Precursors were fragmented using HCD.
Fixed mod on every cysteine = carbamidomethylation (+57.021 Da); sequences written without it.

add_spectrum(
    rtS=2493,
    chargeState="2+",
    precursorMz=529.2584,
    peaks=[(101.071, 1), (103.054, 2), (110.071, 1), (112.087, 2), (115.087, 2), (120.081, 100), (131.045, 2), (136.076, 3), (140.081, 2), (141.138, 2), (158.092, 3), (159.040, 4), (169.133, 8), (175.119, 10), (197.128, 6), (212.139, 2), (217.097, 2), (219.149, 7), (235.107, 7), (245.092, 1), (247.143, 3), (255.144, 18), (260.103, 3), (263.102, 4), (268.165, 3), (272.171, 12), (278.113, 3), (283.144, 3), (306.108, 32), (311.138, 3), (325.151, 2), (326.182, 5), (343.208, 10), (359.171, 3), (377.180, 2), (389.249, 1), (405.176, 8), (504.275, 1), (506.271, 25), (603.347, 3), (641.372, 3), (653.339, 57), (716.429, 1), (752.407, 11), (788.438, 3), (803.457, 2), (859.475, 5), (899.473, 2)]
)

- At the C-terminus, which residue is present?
  R = arginine.

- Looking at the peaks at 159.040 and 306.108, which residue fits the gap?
  Peak-to-peak difference 147.068; matches phenylalanine (F), residue mass 147.068.

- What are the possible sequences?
    (+43.01)-DFVFYAPR | secure

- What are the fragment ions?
  175.119 y1, 272.171 y2, 343.208 y3, 506.271 y4, 653.339 y5, 752.407 y6, 899.473 y7, 159.040 b1, 306.108 b2, 405.176 b3, 158.092 y1-NH3, 255.144 y2-NH3, 326.182 y3-NH3, 131.045 a1, 278.113 a2, 377.180 a3, 219.149 int(FV-CO), 235.107 int(YA), 247.143 int(FV), 283.144 int(FY-CO), 311.138 int(FY), 112.087 immonium R-NH3, 120.081 immonium F, 136.076 immonium Y

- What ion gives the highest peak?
  At m/z 120.081 the ion is immonium F, which denotes the immonium ion of phenylalanine.